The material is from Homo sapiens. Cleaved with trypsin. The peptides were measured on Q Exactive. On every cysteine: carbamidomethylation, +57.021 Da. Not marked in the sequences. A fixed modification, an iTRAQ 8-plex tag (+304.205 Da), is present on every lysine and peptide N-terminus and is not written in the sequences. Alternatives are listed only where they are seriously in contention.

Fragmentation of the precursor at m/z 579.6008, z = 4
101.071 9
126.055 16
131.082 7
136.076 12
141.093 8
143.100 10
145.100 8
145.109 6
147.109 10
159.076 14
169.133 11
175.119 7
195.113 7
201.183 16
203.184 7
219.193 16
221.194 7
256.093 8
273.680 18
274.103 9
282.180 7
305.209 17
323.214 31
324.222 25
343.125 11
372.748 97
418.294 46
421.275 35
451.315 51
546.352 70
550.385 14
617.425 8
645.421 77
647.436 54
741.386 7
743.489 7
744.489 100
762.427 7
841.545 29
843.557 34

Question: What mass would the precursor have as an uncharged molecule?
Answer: 2314.374 Da; that is (m/z − 1.00728) times 4.

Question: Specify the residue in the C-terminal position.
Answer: It is lysine (K).

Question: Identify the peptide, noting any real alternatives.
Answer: IQVVVLSASDASPPPVK [99%]

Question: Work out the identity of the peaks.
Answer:
451.315	y1
550.385	y2
647.436	y3
324.222	y3²⁺
372.748	y4²⁺
841.545	y5
421.275	y5²⁺
418.294	b1
546.352	b2
645.421	b3
744.489	b4
843.557	b5
617.425	a3
131.082	SA-CO internal
159.076	SA internal
195.113	PP internal
256.093	ASD-H2O internal
274.103	ASD internal
101.071	imm(Q)
305.209	whole tag

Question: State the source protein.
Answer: Basement membrane-specific heparan sulfate proteoglycan core protein (HSPG2, P98160), residues 2038 to 2054.

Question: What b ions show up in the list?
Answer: b1, b2, b3, b4 and b5.